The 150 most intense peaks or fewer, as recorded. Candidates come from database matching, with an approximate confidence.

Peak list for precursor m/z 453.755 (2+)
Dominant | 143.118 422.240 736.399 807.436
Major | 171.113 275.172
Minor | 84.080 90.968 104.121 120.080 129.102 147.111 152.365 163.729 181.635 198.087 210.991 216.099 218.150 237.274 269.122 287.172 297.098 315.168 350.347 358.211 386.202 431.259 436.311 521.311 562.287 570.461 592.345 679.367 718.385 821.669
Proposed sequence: VAGSAVFGAK (near certain, 99%)
Molecular formula: C41H67N11O12; Matched intensity: 83%; Cleavages seen: 8 of 9; Peptide ends: one end was not made by the enzyme
Peak labels: a2 143.118, y8 736.399, y9 807.436, y4 422.240, b2 171.113, y3 275.172, y5 521.311, int AGS-H2O 198.087, b4 315.168, y6 592.345, int AGS 216.099, y1-H2O 129.102, a5 358.211, y8-H2O 718.385, a4 287.172, y1 147.111, b5 386.202, immonium K-NH3 84.080, y2 218.150, immonium F 120.080

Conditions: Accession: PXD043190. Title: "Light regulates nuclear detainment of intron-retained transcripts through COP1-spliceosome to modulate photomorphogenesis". The sample comes from Arabidopsis thaliana. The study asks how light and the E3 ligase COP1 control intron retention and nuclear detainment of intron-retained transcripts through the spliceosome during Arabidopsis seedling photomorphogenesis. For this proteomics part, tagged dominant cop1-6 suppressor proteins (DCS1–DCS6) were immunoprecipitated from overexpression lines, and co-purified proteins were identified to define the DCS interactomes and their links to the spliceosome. Digestion of the proteins employed trypsin. The spectra come from Orbitrap Fusion, and fragmentation was by HCD.